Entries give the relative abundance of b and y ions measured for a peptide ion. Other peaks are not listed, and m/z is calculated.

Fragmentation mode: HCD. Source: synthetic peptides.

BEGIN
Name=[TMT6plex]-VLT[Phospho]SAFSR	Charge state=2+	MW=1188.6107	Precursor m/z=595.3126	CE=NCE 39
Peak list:
m/z=175.119 | I=100 | ann=y1
m/z=262.151 | I=21 | ann=y2
m/z=329.239 | I=96 | ann=b1
m/z=409.219 | I=18 | ann=y3
m/z=442.323 | I=37 | ann=b2
m/z=480.257 | I=13 | ann=y4
m/z=567.289 | I=61 | ann=y5
m/z=781.406 | I=16 | ann=b5
END

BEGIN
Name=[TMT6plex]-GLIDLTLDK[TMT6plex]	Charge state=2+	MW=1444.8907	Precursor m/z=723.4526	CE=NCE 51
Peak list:
m/z=287.192 | I=100 | ann=b1
m/z=376.276 | I=36 | ann=y1
m/z=400.276 | I=54 | ann=b2
m/z=491.303 | I=6 | ann=y2
m/z=513.360 | I=12 | ann=b3
m/z=604.387 | I=3 | ann=y3
m/z=628.387 | I=54 | ann=b4
m/z=705.434 | I=2 | ann=y4
m/z=741.471 | I=4 | ann=b5
m/z=842.518 | I=1 | ann=b6
END

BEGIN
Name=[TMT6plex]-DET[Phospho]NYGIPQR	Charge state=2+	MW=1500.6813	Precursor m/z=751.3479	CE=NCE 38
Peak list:
m/z=175.119 | I=47 | ann=y1
m/z=303.178 | I=2 | ann=y2
m/z=345.197 | I=100 | ann=b1
m/z=400.230 | I=56 | ann=y3
m/z=474.240 | I=18 | ann=b2
m/z=513.314 | I=6 | ann=y4
m/z=570.336 | I=18 | ann=y5
m/z=733.399 | I=11 | ann=y6
m/z=847.442 | I=22 | ann=y7
m/z=932.360 | I=2 | ann=b5
m/z=989.381 | I=5 | ann=b6
m/z=1102.466 | I=2 | ann=b7
END

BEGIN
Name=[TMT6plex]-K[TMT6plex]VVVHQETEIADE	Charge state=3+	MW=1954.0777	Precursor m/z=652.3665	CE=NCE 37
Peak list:
m/z=148.060 | I=27 | ann=y1
m/z=263.087 | I=25 | ann=y2
m/z=294.218 | I=2 | ann=b1²⁺
m/z=334.124 | I=3 | ann=y3
m/z=343.752 | I=6 | ann=b2²⁺
m/z=393.286 | I=28 | ann=b3²⁺
m/z=442.820 | I=58 | ann=b4²⁺
m/z=511.350 | I=100 | ann=b5²⁺
m/z=575.379 | I=36 | ann=b6²⁺
m/z=587.428 | I=7 | ann=b1
m/z=639.900 | I=34 | ann=b7²⁺
m/z=686.497 | I=5 | ann=b2
m/z=690.424 | I=13 | ann=b8²⁺
m/z=754.945 | I=21 | ann=b9²⁺
m/z=785.565 | I=10 | ann=b3
m/z=811.488 | I=1 | ann=b10²⁺
m/z=884.633 | I=15 | ann=b4
m/z=1021.692 | I=5 | ann=b5
END

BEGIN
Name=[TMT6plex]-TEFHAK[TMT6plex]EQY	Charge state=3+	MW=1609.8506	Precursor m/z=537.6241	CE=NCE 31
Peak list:
m/z=182.081 | I=7 | ann=y1
m/z=310.140 | I=4 | ann=y2
m/z=331.218 | I=2 | ann=b1
m/z=372.698 | I=62 | ann=b4²⁺
m/z=408.216 | I=20 | ann=b5²⁺
m/z=434.242 | I=7 | ann=y5²⁺
m/z=439.182 | I=1 | ann=y3
m/z=460.260 | I=48 | ann=b2
m/z=502.772 | I=13 | ann=y6²⁺
m/z=576.306 | I=14 | ann=y7²⁺
m/z=586.845 | I=39 | ann=b6²⁺
m/z=607.329 | I=100 | ann=b3
m/z=640.827 | I=1 | ann=y8²⁺
m/z=651.366 | I=40 | ann=b7²⁺
m/z=715.396 | I=7 | ann=b8²⁺
m/z=744.388 | I=11 | ann=b4
m/z=796.440 | I=41 | ann=y4
m/z=815.425 | I=2 | ann=b5
m/z=867.477 | I=59 | ann=y5
m/z=1004.536 | I=4 | ann=y6
END

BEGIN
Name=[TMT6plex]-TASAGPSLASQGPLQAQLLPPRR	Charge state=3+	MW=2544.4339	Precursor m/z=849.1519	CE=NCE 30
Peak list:
m/z=175.119 | I=50 | ann=y1
m/z=331.220 | I=33 | ann=y2
m/z=525.326 | I=33 | ann=y4
m/z=560.324 | I=17 | ann=b4
m/z=617.346 | I=33 | ann=b5
m/z=673.407 | I=17 | ann=y12²⁺
m/z=801.430 | I=17 | ann=b7
m/z=816.471 | I=100 | ann=y15²⁺
m/z=914.514 | I=33 | ann=b8
m/z=965.055 | I=17 | ann=y18²⁺
m/z=985.552 | I=50 | ann=b9
m/z=993.566 | I=33 | ann=y19²⁺
m/z=1029.084 | I=17 | ann=y20²⁺
m/z=1072.584 | I=67 | ann=b10
m/z=1108.118 | I=67 | ann=y22²⁺
m/z=1186.168 | I=50 | ann=b22²⁺
m/z=1200.642 | I=33 | ann=b11
m/z=1257.664 | I=33 | ann=b12
END